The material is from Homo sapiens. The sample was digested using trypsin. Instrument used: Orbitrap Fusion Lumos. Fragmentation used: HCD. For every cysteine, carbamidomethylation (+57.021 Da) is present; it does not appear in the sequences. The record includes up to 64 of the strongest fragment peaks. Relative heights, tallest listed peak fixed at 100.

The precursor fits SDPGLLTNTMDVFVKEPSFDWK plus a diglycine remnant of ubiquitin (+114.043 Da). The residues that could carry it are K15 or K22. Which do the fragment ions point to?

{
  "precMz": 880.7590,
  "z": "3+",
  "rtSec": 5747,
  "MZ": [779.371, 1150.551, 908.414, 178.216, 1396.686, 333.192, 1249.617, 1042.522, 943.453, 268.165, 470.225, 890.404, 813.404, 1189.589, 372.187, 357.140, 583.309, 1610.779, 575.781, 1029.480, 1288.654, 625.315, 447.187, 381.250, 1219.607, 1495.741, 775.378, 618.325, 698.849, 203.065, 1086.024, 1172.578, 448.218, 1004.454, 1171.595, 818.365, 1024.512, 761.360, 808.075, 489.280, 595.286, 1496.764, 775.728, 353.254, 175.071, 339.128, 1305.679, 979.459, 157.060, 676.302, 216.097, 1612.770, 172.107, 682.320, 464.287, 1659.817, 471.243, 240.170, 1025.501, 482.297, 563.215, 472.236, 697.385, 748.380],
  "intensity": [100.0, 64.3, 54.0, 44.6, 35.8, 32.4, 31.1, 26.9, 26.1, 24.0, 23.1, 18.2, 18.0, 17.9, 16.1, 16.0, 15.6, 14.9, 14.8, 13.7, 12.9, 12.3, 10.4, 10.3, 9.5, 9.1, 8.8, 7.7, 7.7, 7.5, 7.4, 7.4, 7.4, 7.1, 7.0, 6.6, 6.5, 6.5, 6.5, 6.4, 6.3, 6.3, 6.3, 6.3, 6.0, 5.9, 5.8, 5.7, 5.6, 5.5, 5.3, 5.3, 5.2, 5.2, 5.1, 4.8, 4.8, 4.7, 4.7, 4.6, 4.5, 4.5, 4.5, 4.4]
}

What is seen for y2 at 333.192, y6 at 779.371 and y7 at 908.414 fits K15 and does not fit K22. SDPGLLTNTMDVFVK[GG]EPSFDWK, modified at K15.

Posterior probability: 99%
Identified fragments: a2 at 175.071, b2 at 203.065, y3-NH3++ at 216.097, int(PGL) at 268.165, y2 at 333.192, b4-H2O at 339.128, b4 at 357.140, int(K[GG]E) at 372.187, int(PGLL) at 381.250, int(TMDV) at 447.187, y3 at 448.218, b5 at 470.225, int(PGLLT) at 482.297, int(FVK[GG]) at 489.280, y8++ at 575.781, b6 at 583.309, y4 at 595.286, int(FVK[GG]E) at 618.325, y9++ at 625.315, y5 at 682.320, y10++ at 698.849, y11++ at 748.380, y6-H2O at 761.360, y6 at 779.371, y20+++ at 813.404, y7-H2O at 890.404, y7 at 908.414, y16++ at 1029.480, y17++ at 1086.024, y8 at 1150.551, y20++ at 1219.607, y9 at 1249.617, y10 at 1396.686, y11 at 1495.741, y12 at 1610.779